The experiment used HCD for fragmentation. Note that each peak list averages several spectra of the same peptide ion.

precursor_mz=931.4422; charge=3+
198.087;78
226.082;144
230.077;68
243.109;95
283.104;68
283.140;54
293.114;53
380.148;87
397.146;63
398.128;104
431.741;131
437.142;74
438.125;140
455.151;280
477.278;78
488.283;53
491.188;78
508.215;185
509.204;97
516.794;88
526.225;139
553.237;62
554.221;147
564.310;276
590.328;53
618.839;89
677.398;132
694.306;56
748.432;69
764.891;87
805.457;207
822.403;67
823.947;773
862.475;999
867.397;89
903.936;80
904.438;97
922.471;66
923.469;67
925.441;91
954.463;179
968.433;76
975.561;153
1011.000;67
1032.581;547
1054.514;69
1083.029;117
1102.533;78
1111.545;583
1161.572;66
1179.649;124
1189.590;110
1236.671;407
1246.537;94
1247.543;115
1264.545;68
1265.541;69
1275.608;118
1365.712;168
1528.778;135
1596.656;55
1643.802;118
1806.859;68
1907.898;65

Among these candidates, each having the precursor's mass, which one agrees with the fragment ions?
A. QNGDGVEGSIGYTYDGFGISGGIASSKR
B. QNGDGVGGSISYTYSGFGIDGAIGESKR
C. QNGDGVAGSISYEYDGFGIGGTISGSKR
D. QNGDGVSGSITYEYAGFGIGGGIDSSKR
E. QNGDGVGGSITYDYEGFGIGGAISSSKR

E, peptide QNGDGVGGSITYDYEGFGIGGAISSSKR.

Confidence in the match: 0.99
Marked peaks: {"b2-NH3": 226.08, "int(GDG)": 230.08, "b2": 243.11, "b3-NH3": 283.10, "int(YE)": 293.11, "int(TYD)": 380.15, "b4-H2O": 397.15, "b4-NH3": 398.13, "y9++": 431.74, "b5-NH3": 455.15, "y4": 477.28, "y10++": 488.28, "y11++": 516.79, "b6-H2O": 553.24, "b6-NH3": 554.22, "y5": 564.31, "y12++": 590.33, "y13++": 618.84, "y6": 677.40, "y7": 748.43, "y15++": 764.89, "y8": 805.46, "y16++": 822.40, "y9": 862.48, "b10-H2O": 867.40, "y17++": 903.94, "y17++ iso1": 904.44, "precursor-H2O+++": 925.44, "y18++": 954.46, "y10": 975.56, "y19++": 1011.00, "y11": 1032.58, "y20++": 1054.51, "y21++": 1083.03, "y22-H2O++": 1102.53, "y22++": 1111.55, "y12": 1179.65, "y24++": 1189.59, "y13": 1236.67, "b13-H2O": 1246.54, "b13-H2O iso1": 1247.54, "b13": 1264.55, "b13 iso1": 1265.54, "y26++": 1275.61, "y14": 1365.71, "y15": 1528.78, "b16-NH3": 1596.66, "y16": 1643.80, "y17": 1806.86, "y18": 1907.90}